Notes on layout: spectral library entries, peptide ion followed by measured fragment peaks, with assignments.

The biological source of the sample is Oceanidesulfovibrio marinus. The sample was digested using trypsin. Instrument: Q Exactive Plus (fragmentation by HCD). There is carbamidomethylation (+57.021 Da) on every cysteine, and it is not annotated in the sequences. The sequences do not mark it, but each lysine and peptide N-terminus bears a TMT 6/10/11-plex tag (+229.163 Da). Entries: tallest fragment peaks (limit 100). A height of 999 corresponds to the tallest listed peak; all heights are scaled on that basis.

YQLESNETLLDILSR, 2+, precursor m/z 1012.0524
110.071 | 17; 112.087 | 35 Imm-R-NH3; 112.447 | 183; 112.452 | 138; 112.502 | 183;
112.507 | 142; 112.558 | 97; 112.563 | 68; 136.075 | 21 Imm-Y; 157.108 | 23 y(1)-H2O;
158.092 | 40 y(1)-NH3; 175.119 | 303 y(1); 175.156 | 19; 176.159 | 56; 188.159 | 27;
201.123 | 24 internal-LS; 215.138 | 19 internal-TL; 229.166 | 16; 230.170 | 499 tag ion; 245.124 | 87 y(2)-NH3;
246.156 | 28; 253.003 | 55; 253.021 | 49; 253.129 | 57; 253.146 | 49;
253.254 | 33; 253.271 | 25; 262.150 | 90 y(2); 301.673 | 21; 342.201 | 56 internal-LLD;
358.208 | 77 y(3)-NH3; 365.238 | 134 a(1); 375.234 | 102 y(3); 376.275 | 62; 393.233 | 435 b(1);
410.260 | 21; 443.249 | 26 internal-TLLD; 470.310 | 18 y(4)-H2O; 471.292 | 25 y(4)-NH3; 473.328 | 18;
477.324 | 22; 488.318 | 999 y(4); 493.297 | 44 a(2); 521.291 | 438 b(2); 541.391 | 45;
547.273 | 40; 586.319 | 30 y(5)-NH3; 588.791 | 58; 597.794 | 67; 602.371 | 18;
603.345 | 103 y(5); 606.380 | 62 a(3); 634.375 | 205 b(3); 645.332 | 115; 654.337 | 20;
710.879 | 21; 716.429 | 58 y(6); 735.426 | 43 a(4); 759.387 | 20; 763.418 | 305 b(4);
790.466 | 29; 822.460 | 17 a(5); 829.513 | 50 y(7); 850.451 | 70 b(5); 930.561 | 126 y(8);
964.495 | 67 b(6); 980.001 | 42; 990.036 | 80; 994.532 | 34; 997.042 | 19;
997.547 | 28; 1003.046 | 203 prec-H2O²⁺; 1003.542 | 469 prec-NH3²⁺; 1059.596 | 38 y(9); 1065.540 | 22 a(7);
1093.537 | 124 b(7); 1169.548 | 19; 1173.639 | 51 y(10); 1176.573 | 19 b(8)-H2O; 1194.586 | 89 b(8);
1260.681 | 177 y(11); 1289.661 | 20 b(9)-H2O; 1290.650 | 21 b(9)-NH3; 1307.662 | 64 b(9); 1371.714 | 21 y(12)-H2O;
1389.725 | 139 y(12); 1420.751 | 65 b(10); 1502.804 | 108 y(13); 1518.756 | 30 b(11)-NH3; 1535.778 | 300 b(11);
1612.852 | 22 y(14)-H2O; 1613.845 | 40 y(14)-NH3; 1630.871 | 97 y(14); 1648.857 | 42 b(12); 1762.953 | 20;
1793.932 | 43; 1847.950 | 24; 1848.961 | 35 b(14); 1864.968 | 118; 1865.968 | 206
Match probability: 99%

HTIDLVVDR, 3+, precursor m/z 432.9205
110.010 | 16; 110.071 | 875 Imm-H; 112.087 | 16 Imm-R-NH3; 158.092 | 25 y(1)-NH3; 163.382 | 13;
170.120 | 15; 171.149 | 26; 173.149 | 16; 175.119 | 302 y(1); 176.160 | 20;
184.118 | 47 b(1)²⁺; 185.164 | 25; 186.153 | 13; 187.144 | 38; 199.180 | 47;
201.123 | 50; 211.639 | 40; 212.628 | 17; 213.160 | 23; 220.431 | 104;
220.444 | 37; 220.644 | 33; 225.098 | 27; 225.637 | 33 b(2)-H2O²⁺; 229.118 | 43;
230.170 | 169 tag ion; 234.642 | 61 b(2)²⁺; 236.065 | 28; 248.180 | 28; 251.150 | 20;
253.092 | 77; 255.173 | 71; 268.181 | 126; 273.119 | 31 y(2)-NH3; 277.186 | 136;
290.145 | 50 y(2); 301.659 | 20; 301.677 | 15; 325.676 | 53; 326.684 | 15;
328.184 | 16 internal-DLV; 329.237 | 27; 330.165 | 13 internal-TID; 331.233 | 26; 334.179 | 13;
334.681 | 550; 339.233 | 22 a(1); 339.671 | 52; 339.694 | 60 b(4)-H2O²⁺; 344.975 | 21;
346.973 | 38; 348.177 | 22; 348.678 | 599; 348.698 | 128 b(4)²⁺; 361.025 | 29;
363.024 | 75; 366.177 | 23; 367.229 | 158 b(1); 370.254 | 39; 372.187 | 35 y(3)-NH3;
375.272 | 21; 376.275 | 688; 386.258 | 15; 389.213 | 250 y(3); 389.763 | 14;
391.222 | 60; 405.219 | 83; 410.178 | 13; 410.248 | 17; 415.036 | 72;
417.034 | 15; 424.251 | 55; 427.259 | 22; 427.770 | 22; 440.281 | 22 a(2);
444.265 | 167; 450.266 | 79 b(2)-H2O; 461.293 | 29; 468.276 | 216 b(2); 471.350 | 14;
487.302 | 35; 488.282 | 207 y(4); 488.355 | 32; 489.359 | 999; 489.401 | 16;
505.317 | 17; 506.321 | 21; 558.288 | 27; 559.292 | 759; 570.337 | 16;
581.365 | 14 b(3); 601.366 | 136 y(5); 601.420 | 16; 602.443 | 269; 668.354 | 41;
678.339 | 47; 696.341 | 253; 716.392 | 239 y(6); 809.471 | 19 b(5); 1099.955 | 13
Match probability: 99%

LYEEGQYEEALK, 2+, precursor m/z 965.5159
107.277 | 247; 107.281 | 174; 107.332 | 241; 107.337 | 161; 107.388 | 126;
107.393 | 78; 136.076 | 52 Imm-Y; 155.126 | 29; 173.150 | 141; 175.119 | 74;
176.160 | 52; 229.167 | 30; 230.170 | 999 tag ion; 230.184 | 32; 241.371 | 82;
241.386 | 67; 241.496 | 66; 241.511 | 61; 241.622 | 39; 241.636 | 30;
248.180 | 98; 259.092 | 24 internal-EE; 278.113 | 43; 293.113 | 34 internal-YE; 301.658 | 34;
301.677 | 33; 304.060 | 24; 315.259 | 269 a(1); 342.176 | 26; 343.254 | 682 b(1);
349.187 | 35; 359.213 | 75; 376.275 | 887 y(1); 422.157 | 29 internal-YEE; 432.258 | 25;
447.313 | 53; 451.128 | 24; 478.323 | 81 a(2); 489.360 | 277 y(2); 506.318 | 313 b(2);
508.149 | 93; 518.349 | 22; 521.182 | 49; 560.397 | 404 y(3); 565.171 | 150;
607.365 | 67 a(3); 635.360 | 381 b(3); 664.240 | 50; 689.440 | 223 y(4); 716.449 | 80;
736.409 | 65 a(4); 764.403 | 354 b(4); 800.467 | 25 y(5)-H2O; 801.335 | 31; 818.486 | 160 y(5);
819.347 | 29; 821.425 | 110 b(5); 846.432 | 104; 872.582 | 32; 888.453 | 55;
906.470 | 24; 921.482 | 45 a(6); 922.814 | 63; 923.149 | 22; 927.547 | 272;
943.517 | 29; 944.143 | 65; 944.484 | 44; 944.806 | 24; 949.483 | 212 b(6);
956.512 | 254 prec-H2O²⁺; 959.514 | 40; 981.547 | 170 y(6); 998.587 | 79; 1066.498 | 32;
1069.621 | 52; 1075.559 | 38; 1084.546 | 34 a(7); 1109.608 | 48 y(7); 1112.551 | 120 b(7);
1140.665 | 23; 1166.626 | 250 y(8); 1241.589 | 116 b(8); 1278.644 | 44 y(9)-NH3; 1295.668 | 158 y(9);
1370.632 | 188 b(9); 1424.713 | 99 y(10); 1425.709 | 122 y(10) 13C; 1441.673 | 156 b(10); 1554.753 | 126 b(11);
1571.825 | 25; 1572.793 | 27; 1587.776 | 169 y(11); 1700.857 | 93; 1756.894 | 25;
1757.880 | 47; 1771.902 | 74; 1772.892 | 159; 1774.903 | 233; 1775.905 | 417
Match probability: 99%

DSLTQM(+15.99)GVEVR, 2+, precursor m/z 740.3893
149.045 | 17; 158.092 | 11 y(1)-NH3; 159.100 | 13; 167.055 | 32; 175.119 | 83 y(1);
176.159 | 10; 221.084 | 24; 230.170 | 59 tag ion; 239.094 | 20; 248.181 | 29;
257.160 | 17 y(2)-NH3; 273.211 | 17; 274.187 | 120 y(2); 281.050 | 19; 299.061 | 86;
344.974 | 16; 345.196 | 56 b(1); 355.069 | 17; 359.028 | 55; 376.275 | 22;
415.036 | 22; 432.229 | 21 b(2); 545.313 | 21 b(3); 559.319 | 11 y(5); 641.417 | 19;
646.362 | 16 b(4); 665.862 | 29; 676.324 | 14; 699.383 | 24; 708.387 | 999 prec-CH4SO²⁺;
729.516 | 12; 731.383 | 29 prec-H2O²⁺; 732.874 | 23; 746.420 | 14 a(5); 774.418 | 18 b(5);
871.461 | 13 y(8)-CH4SO; 1071.581 | 18 y(10)-CH4SO; 1142.587 | 29 b(9)-CH4SO; 1206.585 | 13 b(9); 1257.639 | 11;
1258.646 | 21; 1261.651 | 14
Match probability: 99%

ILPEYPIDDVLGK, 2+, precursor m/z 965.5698
107.282 | 50; 107.287 | 51; 107.338 | 39; 107.343 | 41; 173.150 | 28;
175.119 | 39; 176.160 | 41; 183.149 | 158; 197.128 | 108; 211.144 | 80;
227.103 | 57; 230.170 | 494 tag ion; 310.212 | 71; 315.259 | 196 a(1); 326.170 | 47 internal-PID;
342.250 | 31; 342.272 | 47; 343.254 | 653 b(1); 344.144 | 39 internal-IDD; 376.275 | 251 y(1);
390.165 | 41 internal-PEY; 424.295 | 44; 428.343 | 90 a(2); 433.297 | 234 y(2); 441.198 | 161 internal-PIDD;
455.335 | 48; 456.338 | 999 b(2); 474.817 | 35; 477.323 | 108; 488.815 | 266;
489.359 | 33; 515.302 | 34; 526.287 | 28; 531.360 | 58; 545.357 | 268;
546.385 | 94 y(3); 554.282 | 37; 571.365 | 28; 587.428 | 39; 591.366 | 120;
595.272 | 29; 610.877 | 348; 624.392 | 49; 640.395 | 63; 644.886 | 27;
645.389 | 601; 645.450 | 169 y(4); 653.892 | 36; 654.393 | 681; 682.433 | 146 b(4);
687.931 | 33; 688.437 | 34; 696.936 | 50; 701.930 | 264; 710.936 | 60;
711.439 | 78; 719.424 | 133; 730.402 | 38; 736.894 | 192; 760.476 | 156 y(5);
775.455 | 30; 794.445 | 56 y(12)²⁺; 817.500 | 51 a(5); 836.457 | 36; 845.497 | 151 b(5);
848.468 | 104; 852.539 | 28; 864.953 | 36; 875.505 | 52 y(6); 905.566 | 29;
906.568 | 38; 919.504 | 155; 922.466 | 155; 932.988 | 156; 943.558 | 27;
976.625 | 47; 1032.590 | 84; 1085.640 | 236 y(8); 1089.709 | 40; 1147.617 | 65;
1170.662 | 58 b(8); 1220.751 | 39; 1248.707 | 81 y(9); 1262.642 | 134; 1285.687 | 57 b(9);
1289.767 | 47; 1307.780 | 89; 1375.723 | 31; 1377.742 | 32 y(10); 1384.753 | 28 b(10);
1402.851 | 56; 1403.855 | 58; 1420.863 | 47; 1455.759 | 37; 1472.780 | 171;
1474.797 | 467 y(11); 1497.842 | 30 b(11); 1587.882 | 90 y(12); 1772.008 | 45; 1773.012 | 69
Match probability: 99%